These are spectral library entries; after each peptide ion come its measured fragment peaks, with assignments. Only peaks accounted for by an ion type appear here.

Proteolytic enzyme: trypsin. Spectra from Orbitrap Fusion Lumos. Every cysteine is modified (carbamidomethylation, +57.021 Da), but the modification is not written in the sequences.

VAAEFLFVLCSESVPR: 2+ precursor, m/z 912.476
120.0806;17 <imm(F)>, 143.1175;5 <a2>, 171.1126;14 <b2>, 201.0869;9 <AE internal>, 242.1497;11 <b3>,
249.1223;8 <EF-CO internal>, 272.1226;10 <AAE internal>, 272.1708;34 <y2>, 277.1175;18 <EF internal>, 343.1965;8 <a4>,
348.1547;19 <AEF internal>, 371.1906;12 <b4>, 419.1905;13 <AAEF internal>, 458.2714;13 <y4>, 518.2594;13 <b5>,
587.3149;6 <y5>, 631.3473;8 <b6>, 674.3476;15 <y6>, 778.4130;10 <b7>, 834.3761;47 <y7>,
947.4597;75 <y8>, 1193.5950;100 <y10>, 1306.6783;46 <y11>, 1453.7456;18 <y12>
Conf.: 0.99